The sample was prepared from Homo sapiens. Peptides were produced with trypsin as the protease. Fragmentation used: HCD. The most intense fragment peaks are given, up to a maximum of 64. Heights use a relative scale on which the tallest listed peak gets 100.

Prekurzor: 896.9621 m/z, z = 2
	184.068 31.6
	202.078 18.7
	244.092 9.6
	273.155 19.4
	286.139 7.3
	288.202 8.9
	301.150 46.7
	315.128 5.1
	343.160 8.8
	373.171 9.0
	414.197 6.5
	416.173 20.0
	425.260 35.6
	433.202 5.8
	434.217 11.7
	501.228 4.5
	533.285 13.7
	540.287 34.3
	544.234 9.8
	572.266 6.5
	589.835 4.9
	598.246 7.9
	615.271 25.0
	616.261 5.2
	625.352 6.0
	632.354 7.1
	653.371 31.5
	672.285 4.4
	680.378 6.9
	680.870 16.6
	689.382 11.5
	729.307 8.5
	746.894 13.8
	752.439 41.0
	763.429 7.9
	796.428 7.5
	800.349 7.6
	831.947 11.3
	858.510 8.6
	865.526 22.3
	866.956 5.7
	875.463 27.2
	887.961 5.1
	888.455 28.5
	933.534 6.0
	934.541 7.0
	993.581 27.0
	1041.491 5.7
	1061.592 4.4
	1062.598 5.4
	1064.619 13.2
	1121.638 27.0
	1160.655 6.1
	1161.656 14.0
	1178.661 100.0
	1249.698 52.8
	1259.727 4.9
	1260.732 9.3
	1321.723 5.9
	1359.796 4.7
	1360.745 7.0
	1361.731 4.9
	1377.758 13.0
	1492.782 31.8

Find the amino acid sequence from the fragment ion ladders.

The precursor is at m/z 896.9621, its charge is 2+, and its neutral mass is 1791.910 Da.

In the y series, reading runs from the C-terminus and begins at water plus a proton (19.018):
y2 288.202: +269.184 = a gap consistent with L/I + R
y3 425.260: +137.058 = H
y4 540.287: +115.027 = D
y5 653.371: +113.084 = L/I
y6 752.439: +99.068 = V
y7 865.526: +113.087 = L/I
y8 993.581: +128.055 = Q
y9 1064.619: +71.038 = A
y10 1121.638: +57.019 = G
y11 1178.661: +57.023 = G
y12 1249.698: +71.037 = A
y13 1377.758: +128.060 = Q
y14 1492.782: +115.024 = D
How far from the last y ion to MH+? 300.13 = a gap consistent with H + Y, or N + W

b fragments, read from the N-terminus, starting with one proton (1.007):
b 301.150: +300.143 = a stretch of undetermined residues
b 416.173: +115.023 = D
b 544.234: +128.061 = Q
b 615.271: +71.037 = A
b 729.307: +114.036 = a gap consistent with N, or G + G
b 800.349: +71.042 = A
b 1041.491: +241.142 = a gap consistent with L/I + Q

The steps fix [300.143 Da]DQAGGAQLVLDH[269.184 Da], where a mass stands for residues that they leave open. L = Leu or Ile.

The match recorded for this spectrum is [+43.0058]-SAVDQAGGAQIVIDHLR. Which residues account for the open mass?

300.143: [+43.0058]-SAV, 300.143 by calculation
269.184: LR, 269.185 by calculation
Whole peptide: calculated 1791.923 Da, measured 1791.910.

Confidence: very high
Interpreted peaks: 244.09 [internal-DQ] | 273.16 [a3] | 286.14 [internal-AVD] | 288.20 [y2] | 301.15 [b3] | 315.13 [internal-DQA] | 343.16 [internal-VDQ] | 414.20 [internal-AVDQ] | 416.17 [b4] | 425.26 [y3] | 540.29 [y4] | 544.23 [b5] | 589.84 [y11²⁺] | 598.25 [b6-NH3] | 615.27 [b6] | 625.35 [y12²⁺] | 653.37 [y5] | 680.38 [y13-H2O²⁺] | 680.87 [y13-NH3²⁺] | 689.38 [y13²⁺] | 729.31 [b8] | 746.89 [y14²⁺] | 752.44 [y6] | 796.43 [y15²⁺] | 800.35 [b9] | 831.95 [y16²⁺] | 865.53 [y7] | 887.96 [prec-H2O²⁺] | 888.46 [prec-NH3²⁺] | 993.58 [y8] | 1041.49 [b11] | 1064.62 [y9] | 1121.64 [y10] | 1160.66 [y11-H2O] | 1178.66 [y11] | 1249.70 [y12] | 1377.76 [y13] | 1492.78 [y14]